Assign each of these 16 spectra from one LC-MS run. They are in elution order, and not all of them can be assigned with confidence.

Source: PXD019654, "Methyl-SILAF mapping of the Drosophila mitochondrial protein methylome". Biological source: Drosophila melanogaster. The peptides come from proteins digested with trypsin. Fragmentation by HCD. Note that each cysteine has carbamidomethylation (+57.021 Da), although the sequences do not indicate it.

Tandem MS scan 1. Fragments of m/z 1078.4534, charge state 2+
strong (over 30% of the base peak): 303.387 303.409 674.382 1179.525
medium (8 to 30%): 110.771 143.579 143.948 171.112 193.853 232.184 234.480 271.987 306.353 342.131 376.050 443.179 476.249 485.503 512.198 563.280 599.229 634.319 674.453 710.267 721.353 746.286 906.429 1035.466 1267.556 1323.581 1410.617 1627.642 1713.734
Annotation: [(476.25, "y6"), (563.28, "y7 +S"), (634.32, "y8 +A"), (721.35, "y9 +S"), (906.43, "y12 +GGA"), (1035.47, "y13 +E"), (1179.53, "y15 +GS"), (1323.58, "y17 +GS"), (1410.62, "y18 +S"), (1713.73, "y21 +SSE"), (443.18, "b4"), (746.29, "b7 +SSE"), (512.20, "b5-H2O"), (599.23, "b6-H2O"), (171.11, "a2"), (342.13, "internal PED")]
Putative IDs:
  TPEDSSESGSGSEGGASASGGSGAK [0.90]
Formula: C81H130N26O43
Monoisotopic mass: 2154.8785 Da
Organism: Drosophila melanogaster

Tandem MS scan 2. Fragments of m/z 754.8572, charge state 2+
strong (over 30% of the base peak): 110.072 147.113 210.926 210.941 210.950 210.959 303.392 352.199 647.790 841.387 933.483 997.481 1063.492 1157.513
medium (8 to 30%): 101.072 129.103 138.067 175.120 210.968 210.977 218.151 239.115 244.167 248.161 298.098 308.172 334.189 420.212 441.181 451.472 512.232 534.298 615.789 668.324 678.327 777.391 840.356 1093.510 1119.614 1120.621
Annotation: [(147.11, "y1 +K"), (218.15, "y2 +A"), (678.33, "y7"), (841.39, "y8 +Y"), (997.48, "y10 +GV"), (1157.51, "y11 +C"), (647.79, "y12^2 +H"), (352.20, "b3 +ITH"), (512.23, "b4 +C"), (668.32, "b6 +GV"), (129.10, "y1-H2O"), (777.39, "y8-CH4SO"), (933.48, "y10-CH4SO"), (1093.51, "y11-CH4SO"), (615.79, "y12-CH4SO^2"), (334.19, "b3-H2O"), (101.07, "imm Q"), (110.07, "imm H")]
Putative IDs:
  ITHCGVYGM[+15.9949]GQAAK [0.99]
Formula: C63H101N19O20S2
Monoisotopic mass: 1507.6912 Da

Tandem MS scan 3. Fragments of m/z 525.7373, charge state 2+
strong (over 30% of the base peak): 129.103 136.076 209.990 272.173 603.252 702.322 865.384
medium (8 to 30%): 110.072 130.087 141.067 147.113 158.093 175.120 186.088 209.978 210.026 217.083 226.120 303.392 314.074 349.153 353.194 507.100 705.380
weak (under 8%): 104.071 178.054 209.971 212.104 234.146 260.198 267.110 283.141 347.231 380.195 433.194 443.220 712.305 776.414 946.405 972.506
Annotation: [(175.12, "y1 +R"), (443.22, "y3 +HM"), (603.25, "y4 +C"), (702.32, "y5 +V"), (865.38, "y6 +Y"), (433.19, "y6^2"), (186.09, "b2 +NA"), (349.15, "b3 +Y"), (158.09, "a2"), (110.07, "imm H"), (136.08, "imm Y")]
Putative IDs:
  NAYVCHMR [0.99]
Formula: C43H67N15O12S2
Monoisotopic mass: 1049.4535 Da
Organism: Drosophila melanogaster

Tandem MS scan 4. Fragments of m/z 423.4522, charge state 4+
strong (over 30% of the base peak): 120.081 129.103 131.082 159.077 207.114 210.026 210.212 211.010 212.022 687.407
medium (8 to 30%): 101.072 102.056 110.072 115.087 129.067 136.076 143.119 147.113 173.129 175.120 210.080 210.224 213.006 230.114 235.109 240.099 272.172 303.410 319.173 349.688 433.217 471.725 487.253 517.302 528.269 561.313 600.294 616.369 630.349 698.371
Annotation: [(175.12, "y1 +R"), (319.17, "y3 +GS"), (433.22, "y4 +N"), (561.31, "y5 +K"), (698.37, "y6 +H"), (349.69, "y6^2"), (471.73, "y8^2 +DE"), (528.27, "y9^2 +L"), (600.29, "y11^2 +GS"), (235.11, "b2 +SF"), (207.11, "a2"), (101.07, "imm Q"), (102.06, "imm E"), (110.07, "imm H"), (120.08, "imm F")]
Putative IDs:
  SFEQGSLDEHKNGSR [0.99]
Formula: C69H107N23O27
Monoisotopic mass: 1689.7707 Da

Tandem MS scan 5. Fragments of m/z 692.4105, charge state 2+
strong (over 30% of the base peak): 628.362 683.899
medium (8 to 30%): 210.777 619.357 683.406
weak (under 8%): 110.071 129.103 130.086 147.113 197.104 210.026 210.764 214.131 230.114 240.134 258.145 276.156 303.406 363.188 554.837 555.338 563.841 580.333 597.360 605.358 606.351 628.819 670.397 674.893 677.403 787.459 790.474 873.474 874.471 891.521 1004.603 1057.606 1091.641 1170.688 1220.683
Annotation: [(147.11, "y1 +K"), (276.16, "y2 +E"), (363.19, "y3 +S"), (787.46, "y7"), (1057.61, "y9 +NR"), (1170.69, "y10 +L"), (214.13, "b2 +GR"), (597.36, "b5 +LNR"), (554.84, "b10^2"), (619.36, "b11^2 +E"), (129.10, "y1-H2O"), (130.09, "y1-NH3"), (258.15, "y2-H2O"), (197.10, "b2-NH3"), (580.33, "b5-NH3"), (790.47, "b7-NH3"), (891.52, "b8-NH3"), (1004.60, "b9-NH3"), (1091.64, "b10-NH3"), (1220.68, "b11-NH3"), (683.41, "prec-H2O^2"), (683.90, "prec-NH3^2")]
Putative IDs:
  GRLNRPLTLSEK [0.99]
Formula: C59H106N20O18
Monoisotopic mass: 1382.7994 Da
Organism: Drosophila melanogaster

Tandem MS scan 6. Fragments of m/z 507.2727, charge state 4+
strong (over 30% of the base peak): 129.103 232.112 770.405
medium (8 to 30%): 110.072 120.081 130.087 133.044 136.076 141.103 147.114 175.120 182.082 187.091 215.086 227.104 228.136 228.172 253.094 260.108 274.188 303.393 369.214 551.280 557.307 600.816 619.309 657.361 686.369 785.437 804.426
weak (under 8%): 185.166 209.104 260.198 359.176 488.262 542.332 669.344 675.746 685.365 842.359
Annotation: [(147.11, "y1 +K"), (260.20, "y2 +I"), (542.33, "y5 +PAN"), (551.28, "y9^2"), (600.82, "y10^2 +V"), (657.36, "y11^2 +I"), (770.41, "y13^2 +PE"), (260.11, "b2 +CV"), (359.18, "b3 +V"), (129.10, "y1-H2O"), (130.09, "y1-NH3"), (133.04, "a1"), (232.11, "a2")]
Putative IDs:
  CVVKPEIVCDRQPANIK [0.99]
Formula: C86H148N26O26S2
Monoisotopic mass: 2025.0500 Da

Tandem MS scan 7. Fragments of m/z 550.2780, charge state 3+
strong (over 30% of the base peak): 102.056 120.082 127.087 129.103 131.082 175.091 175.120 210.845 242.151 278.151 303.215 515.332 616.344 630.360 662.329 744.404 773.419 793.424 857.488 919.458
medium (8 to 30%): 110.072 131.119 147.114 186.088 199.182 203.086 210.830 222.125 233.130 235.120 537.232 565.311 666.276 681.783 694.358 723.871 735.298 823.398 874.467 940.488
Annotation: [(147.11, "y1 +K"), (919.46, "y8"), (723.87, "y13^2"), (203.09, "b2 +AM"), (129.10, "y1-H2O"), (175.09, "a2"), (102.06, "imm E")]
Putative IDs:
  AMANVDKGELMDQVK [0.60]
  MASKYIGFGLSEMSK [0.10]
  none of these [0.30]

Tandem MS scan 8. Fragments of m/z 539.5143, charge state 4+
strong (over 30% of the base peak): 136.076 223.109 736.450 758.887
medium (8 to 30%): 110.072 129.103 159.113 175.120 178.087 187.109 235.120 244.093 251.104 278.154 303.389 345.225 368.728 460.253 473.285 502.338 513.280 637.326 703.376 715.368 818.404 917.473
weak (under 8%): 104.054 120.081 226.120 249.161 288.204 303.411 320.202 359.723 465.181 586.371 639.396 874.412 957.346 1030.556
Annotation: [(175.12, "y1 +R"), (288.20, "y2 +I"), (502.34, "y4 +TI"), (639.40, "y5 +H"), (320.20, "y5^2"), (736.45, "y6 +P"), (368.73, "y6^2"), (251.10, "b2 +SY"), (359.72, "y6-H2O^2"), (223.11, "a2"), (235.12, "internal PH"), (104.05, "imm M"), (110.07, "imm H"), (136.08, "imm Y")]
Putative IDs:
  SYIGMGYHNCHVPHTIIR [0.90]
Formula: C95H143N29O25S2
Monoisotopic mass: 2154.0251 Da
Organism: Drosophila melanogaster

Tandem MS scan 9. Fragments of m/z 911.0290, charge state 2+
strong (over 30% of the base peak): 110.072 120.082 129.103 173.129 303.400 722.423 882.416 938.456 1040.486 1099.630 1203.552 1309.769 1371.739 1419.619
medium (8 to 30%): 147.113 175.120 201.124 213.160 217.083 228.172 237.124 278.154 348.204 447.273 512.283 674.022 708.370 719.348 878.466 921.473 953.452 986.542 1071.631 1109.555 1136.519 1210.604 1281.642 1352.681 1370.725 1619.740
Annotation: [(147.11, "y1 +K"), (512.28, "y4 +HVE"), (722.42, "y6 +PL"), (986.54, "b10"), (1099.63, "b11 +I"), (1309.77, "b13 +PL"), (129.10, "y1-H2O"), (278.15, "a3"), (1071.63, "a11"), (348.20, "internal PLH"), (447.27, "internal PLHV"), (110.07, "imm H")]
Putative IDs:
  YAARPATAALIPLHVEK [0.90]
Formula: C84H137N23O22
Monoisotopic mass: 1820.0309 Da
Organism: Drosophila melanogaster
Probably co-isolated: VGLAEAATSTVNPTTAYR (2+, m/z 911.47): y1 175.12, y6 708.37, y10 1109.56, y11 1210.60, y12 1281.64, y13 1352.68

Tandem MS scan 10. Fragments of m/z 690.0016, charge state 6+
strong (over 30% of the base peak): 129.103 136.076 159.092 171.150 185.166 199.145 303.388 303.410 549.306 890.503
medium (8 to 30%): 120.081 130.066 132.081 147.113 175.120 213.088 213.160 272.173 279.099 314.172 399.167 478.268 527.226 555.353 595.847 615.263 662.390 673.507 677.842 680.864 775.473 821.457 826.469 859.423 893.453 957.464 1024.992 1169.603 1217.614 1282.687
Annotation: [(175.12, "y1 +R"), (272.17, "y2 +P"), (1217.61, "y11"), (677.84, "y12^2 +H"), (1024.99, "y19^2"), (213.16, "b2 +VL"), (555.35, "b5 +DKV"), (826.47, "b8 +PSS"), (1169.60, "b11 +VED"), (1282.69, "b12 +L"), (185.17, "a2"), (399.17, "internal PDW"), (527.23, "internal PDWQ"), (615.26, "internal PSSVED"), (136.08, "imm Y"), (159.09, "imm W")]
Putative IDs:
  VLDKVPSSVEDLPDWQYDGSSTYQAHGENSDTTLKPR [0.90]
Formula: C179H272N48O65
Monoisotopic mass: 4133.9454 Da
Organism: Drosophila melanogaster

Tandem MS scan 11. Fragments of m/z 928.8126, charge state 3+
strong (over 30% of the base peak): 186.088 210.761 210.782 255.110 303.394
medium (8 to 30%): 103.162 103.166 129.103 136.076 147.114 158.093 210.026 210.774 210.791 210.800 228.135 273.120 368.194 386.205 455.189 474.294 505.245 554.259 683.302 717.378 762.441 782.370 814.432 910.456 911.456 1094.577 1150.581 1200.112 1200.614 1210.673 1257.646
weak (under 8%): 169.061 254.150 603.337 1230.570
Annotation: [(147.11, "y1 +K"), (505.25, "y4 +PTC"), (1094.58, "y9"), (1257.65, "y10 +Y"), (1150.58, "y19^2"), (1200.11, "y20^2 +V"), (186.09, "b2 +NA"), (273.12, "b3 +S"), (386.21, "b4 +I"), (129.10, "y1-H2O"), (169.06, "b2-NH3"), (255.11, "b3-H2O"), (368.19, "b4-H2O"), (158.09, "a2"), (136.08, "imm Y"), (1200.61, "y20^2 iso1")]
Putative IDs:
  NASIVDNLDMNVLKYPHINKPTCK [0.90]
Formula: C121H198N34O37S2
Monoisotopic mass: 2783.4099 Da
Organism: Drosophila melanogaster

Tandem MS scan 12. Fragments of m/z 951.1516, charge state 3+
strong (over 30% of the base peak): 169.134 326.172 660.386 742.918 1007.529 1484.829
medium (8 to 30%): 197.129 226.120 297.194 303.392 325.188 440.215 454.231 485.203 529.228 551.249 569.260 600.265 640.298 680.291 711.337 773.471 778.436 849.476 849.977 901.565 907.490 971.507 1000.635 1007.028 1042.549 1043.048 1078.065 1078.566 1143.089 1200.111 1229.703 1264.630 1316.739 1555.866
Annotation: [(660.39, "y5"), (773.47, "y6 +I"), (901.57, "y7 +K"), (1000.64, "y8 +V"), (1229.70, "y11 +GGD"), (1316.74, "y12 +S"), (1484.83, "y14 +PA"), (742.92, "y14^2"), (1555.87, "y15 +A"), (778.44, "y15^2"), (849.48, "y17^2 +AA"), (971.51, "y19^2 +ED"), (1007.03, "y20^2 +A"), (1042.55, "y21^2 +A"), (1078.07, "y22^2 +A"), (226.12, "b3 +GAP"), (325.19, "b4 +V"), (454.23, "b5 +E"), (551.25, "b6-NH3"), (680.29, "b7-NH3"), (297.19, "a4"), (169.13, "internal PV-CO"), (197.13, "internal PV"), (326.17, "internal PVE"), (440.22, "internal PVEN"), (485.20, "internal PASGGD"), (569.26, "internal PVENE"), (640.30, "internal PVENEA"), (849.98, "y17^2 iso1"), (1007.53, "y20^2 iso1"), (1043.05, "y21^2 iso1"), (1078.57, "y22^2 iso1")]
Putative IDs:
  GAPVENEAAAEDAAAPASGGDVKIPQLFR [0.99]
Formula: C123H195N35O43
Monoisotopic mass: 2850.4148 Da
Organism: Drosophila melanogaster

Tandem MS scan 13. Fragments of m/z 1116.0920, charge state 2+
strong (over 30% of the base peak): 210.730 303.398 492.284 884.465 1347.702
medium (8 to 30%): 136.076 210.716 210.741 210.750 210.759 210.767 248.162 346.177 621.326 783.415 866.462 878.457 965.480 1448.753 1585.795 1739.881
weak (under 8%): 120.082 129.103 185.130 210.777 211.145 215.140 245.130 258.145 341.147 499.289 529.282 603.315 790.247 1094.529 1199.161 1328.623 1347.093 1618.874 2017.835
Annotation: [(248.16, "y2 +TK"), (492.28, "y4 +PF"), (621.33, "y5 +E"), (878.46, "y8 +SAV"), (1347.70, "y12"), (1448.75, "y13 +T"), (1585.80, "y14 +H"), (185.13, "b2 +LA"), (499.29, "b6"), (783.42, "b8 +FH"), (884.47, "b9 +T"), (1739.88, "b17"), (129.10, "y1-H2O"), (603.32, "y5-H2O"), (965.48, "y18-H2O^2"), (866.46, "b9-H2O"), (211.15, "internal PL"), (245.13, "internal PF"), (258.15, "internal AVS"), (346.18, "internal PFT"), (120.08, "imm F")]
Putative IDs:
  LAVSGAFHTPLMQSAVEPFTK [0.90]
Formula: C102H159N25O29S
Monoisotopic mass: 2230.1456 Da
Organism: Drosophila melanogaster

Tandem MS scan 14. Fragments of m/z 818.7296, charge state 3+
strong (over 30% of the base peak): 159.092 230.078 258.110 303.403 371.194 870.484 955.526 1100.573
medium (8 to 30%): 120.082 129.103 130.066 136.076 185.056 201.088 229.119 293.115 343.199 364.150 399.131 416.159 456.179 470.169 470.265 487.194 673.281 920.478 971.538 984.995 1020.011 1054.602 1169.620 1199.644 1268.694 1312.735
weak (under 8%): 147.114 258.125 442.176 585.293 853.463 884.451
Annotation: [(147.11, "y1 +K"), (870.48, "y8"), (971.54, "y9 +T"), (1100.57, "y10 +E"), (1199.64, "y11 +V"), (1312.74, "y12 +L"), (884.45, "y15^2 +YEY"), (1020.01, "y18^2 +AEA"), (230.08, "b2 +DN"), (416.16, "b3 +W"), (487.19, "b4 +A"), (129.10, "y1-H2O"), (853.46, "y8-NH3"), (399.13, "b3-NH3"), (470.17, "b4-NH3"), (201.09, "internal AE"), (229.12, "internal VE"), (258.13, "internal WA"), (293.12, "internal YE"), (364.15, "internal EAY"), (456.18, "internal YEY"), (136.08, "imm Y"), (159.09, "imm W")]
Putative IDs:
  DNWAEAYEYLVETPGNRDALK [0.99]
Formula: C109H160N28O37
Monoisotopic mass: 2453.1499 Da

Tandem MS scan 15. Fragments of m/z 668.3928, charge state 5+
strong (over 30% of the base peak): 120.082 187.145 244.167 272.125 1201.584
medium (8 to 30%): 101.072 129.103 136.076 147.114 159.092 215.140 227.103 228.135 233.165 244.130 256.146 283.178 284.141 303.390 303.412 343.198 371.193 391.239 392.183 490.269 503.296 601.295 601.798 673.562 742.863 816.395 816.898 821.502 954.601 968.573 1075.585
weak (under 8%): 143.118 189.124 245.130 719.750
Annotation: [(147.11, "y1 +K"), (244.17, "y2 +P"), (954.60, "y9"), (215.14, "b2 +TL"), (129.10, "y1-H2O"), (187.15, "a2"), (283.18, "internal PGK"), (120.08, "imm F"), (159.09, "imm W")]
Putative IDs:
  TLINRPALGVFPGKEWPEKLHSVLLNIAPK [0.60]
  none of these [0.40]

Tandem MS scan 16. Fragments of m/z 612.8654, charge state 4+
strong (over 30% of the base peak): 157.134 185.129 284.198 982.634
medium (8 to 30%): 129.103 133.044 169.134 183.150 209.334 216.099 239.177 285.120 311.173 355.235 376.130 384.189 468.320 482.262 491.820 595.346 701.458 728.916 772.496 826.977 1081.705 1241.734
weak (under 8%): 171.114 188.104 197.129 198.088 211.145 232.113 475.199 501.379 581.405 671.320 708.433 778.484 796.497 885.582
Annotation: [(501.38, "y4"), (701.46, "y6 +AE"), (772.50, "y7 +A"), (885.58, "y8 +I"), (982.63, "y9 +P"), (491.82, "y9^2"), (1081.71, "y10 +V"), (1241.73, "y11 +C"), (728.92, "y13^2 +NT"), (826.98, "y15^2 +PV"), (185.13, "b2 +AL"), (284.20, "b3 +V"), (355.24, "b4 +A"), (468.32, "b5 +I"), (581.41, "b6 +I"), (796.50, "b8 +TN"), (129.10, "y1-H2O"), (778.48, "b8-H2O"), (157.13, "a2"), (169.13, "internal PV-CO"), (171.11, "internal VA"), (183.15, "internal PI-CO"), (188.10, "internal TN-CO"), (197.13, "internal PV"), (198.09, "internal TN-H2O"), (211.15, "internal PI"), (216.10, "internal TN"), (311.17, "internal NPV"), (376.13, "internal NTC"), (475.20, "internal VNTC"), (482.26, "internal PIAAE"), (595.35, "internal PIAAEI"), (671.32, "internal PVNTCV"), (133.04, "imm C(cam)")]
Putative IDs:
  ALVAIITNPVNTCVPIAAEILKK [0.99]
Formula: C111H194N28O31S
Monoisotopic mass: 2447.4186 Da
Organism: Drosophila melanogaster